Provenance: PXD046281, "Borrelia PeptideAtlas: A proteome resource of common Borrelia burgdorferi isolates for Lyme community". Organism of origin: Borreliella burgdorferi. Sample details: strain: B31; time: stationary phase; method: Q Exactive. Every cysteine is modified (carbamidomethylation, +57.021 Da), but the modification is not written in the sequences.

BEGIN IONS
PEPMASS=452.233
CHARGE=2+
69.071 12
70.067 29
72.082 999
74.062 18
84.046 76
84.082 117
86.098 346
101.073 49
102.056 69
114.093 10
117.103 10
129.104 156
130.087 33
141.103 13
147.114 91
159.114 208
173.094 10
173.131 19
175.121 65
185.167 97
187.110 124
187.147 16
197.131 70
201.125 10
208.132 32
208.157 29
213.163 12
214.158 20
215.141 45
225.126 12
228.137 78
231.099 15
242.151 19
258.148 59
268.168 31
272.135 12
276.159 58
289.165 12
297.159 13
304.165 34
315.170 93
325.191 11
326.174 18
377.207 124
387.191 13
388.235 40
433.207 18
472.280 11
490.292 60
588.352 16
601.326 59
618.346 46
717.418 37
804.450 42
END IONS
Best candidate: (ac)-IEELTEK (high)
Modified residues: acetylation on the N-terminus
Elemental formula: C39H66N8O16
Monoisotopic mass: 902.4597 Da
Cleavages seen: 4 of 6
Precursor neutral mass: 902.451 Da
Residues the ladder does not order: I1-E3
Explained peaks: {"147.114": "y1", "276.159": "y2", "377.207": "y3", "490.292": "y4", "129.104": "y1-H2O", "130.087": "y1-NH3", "258.148": "y2-H2O", "472.280": "y4-H2O", "601.326": "y5-H2O", "74.062": "immonium T", "84.046": "immonium E-H2O", "84.082": "immonium K-NH3", "86.098": "immonium L/I", "102.056": "immonium E"}